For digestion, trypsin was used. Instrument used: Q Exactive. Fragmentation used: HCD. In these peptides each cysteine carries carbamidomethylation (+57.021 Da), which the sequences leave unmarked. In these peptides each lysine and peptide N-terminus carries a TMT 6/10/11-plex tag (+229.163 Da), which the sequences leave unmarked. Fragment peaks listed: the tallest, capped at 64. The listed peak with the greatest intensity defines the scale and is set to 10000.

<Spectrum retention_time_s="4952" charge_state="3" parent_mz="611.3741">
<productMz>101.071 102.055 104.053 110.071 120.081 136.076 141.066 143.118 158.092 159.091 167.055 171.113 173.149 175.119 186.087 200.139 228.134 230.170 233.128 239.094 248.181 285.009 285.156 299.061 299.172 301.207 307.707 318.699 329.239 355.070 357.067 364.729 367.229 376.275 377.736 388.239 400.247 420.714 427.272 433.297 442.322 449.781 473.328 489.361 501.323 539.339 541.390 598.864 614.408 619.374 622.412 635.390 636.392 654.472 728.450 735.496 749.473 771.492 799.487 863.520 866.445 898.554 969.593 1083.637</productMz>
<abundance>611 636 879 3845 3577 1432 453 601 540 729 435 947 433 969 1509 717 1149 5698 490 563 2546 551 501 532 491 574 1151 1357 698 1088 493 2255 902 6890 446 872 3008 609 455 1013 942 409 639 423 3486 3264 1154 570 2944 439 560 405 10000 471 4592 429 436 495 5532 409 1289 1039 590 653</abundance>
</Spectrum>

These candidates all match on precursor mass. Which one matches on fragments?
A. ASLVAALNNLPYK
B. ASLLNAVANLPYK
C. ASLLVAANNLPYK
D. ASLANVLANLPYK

ASLLNAVANLPYK, candidate B. b and y ions with a match: 11 for A, 15 for B, 12 for C and 12 for D.

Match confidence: firm
Peaks accounted for: 136.08 imm Y, 143.12 internal AV-CO, 158.09 internal NA-CO, 171.11 internal AV, 186.09 internal NA, 200.14 internal LN-CO, 228.13 internal LN, 230.17 intact tag, 285.16 internal NAV, 299.17 internal LNA, 301.21 b1, 318.70 y3^2, 376.28 y1, 388.24 b2, 473.33 a3, 501.32 b3, 539.34 y2, 614.41 b4, 636.39 y3, 728.45 b5, 749.47 y4, 771.49 a6, 799.49 b6, 863.52 y5, 898.55 b7, 969.59 b8, 1083.64 b9